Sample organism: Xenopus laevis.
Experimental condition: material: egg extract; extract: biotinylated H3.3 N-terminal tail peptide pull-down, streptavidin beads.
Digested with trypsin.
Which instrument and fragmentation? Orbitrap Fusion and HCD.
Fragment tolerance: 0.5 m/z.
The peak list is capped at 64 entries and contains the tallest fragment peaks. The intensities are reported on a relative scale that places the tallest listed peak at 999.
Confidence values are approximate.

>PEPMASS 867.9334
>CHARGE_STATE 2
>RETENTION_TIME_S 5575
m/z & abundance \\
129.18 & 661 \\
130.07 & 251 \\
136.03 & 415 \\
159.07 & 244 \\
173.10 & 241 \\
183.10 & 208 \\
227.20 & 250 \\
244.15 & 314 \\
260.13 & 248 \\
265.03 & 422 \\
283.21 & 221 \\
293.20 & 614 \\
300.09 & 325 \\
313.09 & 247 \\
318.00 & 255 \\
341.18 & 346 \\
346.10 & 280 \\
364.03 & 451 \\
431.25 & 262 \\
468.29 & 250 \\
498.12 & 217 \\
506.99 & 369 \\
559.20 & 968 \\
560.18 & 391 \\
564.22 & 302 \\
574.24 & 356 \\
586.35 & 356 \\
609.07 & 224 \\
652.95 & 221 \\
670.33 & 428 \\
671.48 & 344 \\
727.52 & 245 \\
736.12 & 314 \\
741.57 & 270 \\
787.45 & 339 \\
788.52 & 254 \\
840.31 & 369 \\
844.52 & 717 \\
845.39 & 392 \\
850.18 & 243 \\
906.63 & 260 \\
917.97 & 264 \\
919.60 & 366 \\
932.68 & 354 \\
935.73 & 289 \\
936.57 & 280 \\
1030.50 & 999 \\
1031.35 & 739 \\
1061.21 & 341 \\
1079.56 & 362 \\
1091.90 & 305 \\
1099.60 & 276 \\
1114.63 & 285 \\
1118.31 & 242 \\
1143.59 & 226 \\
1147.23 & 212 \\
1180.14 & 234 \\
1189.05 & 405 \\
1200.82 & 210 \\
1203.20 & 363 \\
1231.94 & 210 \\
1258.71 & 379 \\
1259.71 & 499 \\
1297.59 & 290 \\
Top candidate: EYALDIWGVEPSDLK
Probability correct: 0.99
Formula: C80H119N17O26 | Calculated mass: 1733.8512 Da | Precursor mass error: +0.6 ppm | Backbone bonds with an ion: 9 of 14 | From protein: Alpha-1,4 glucan phosphorylase (pygl.L, A0A974C865) | Protein positions: 820-834 | Protein's organism: Xenopus laevis | Measured neutral mass: 1733.852 Da
Peak annotations: 260.13 (y2); 559.20 (y5); 787.45 (y7); 844.52 (y8); 1030.50 (y9); 1143.59 (y10); 1258.71 (y11); 293.20 (b2); 364.03 (b3); 129.18 (y1-18); 346.10 (b3-18); 574.24 (b5-18); 265.03 (a2); 136.03 (imm(Y)); 159.07 (imm(W)); 560.18 (y5 iso1); 845.39 (y8 iso1); 1031.35 (y9 iso1)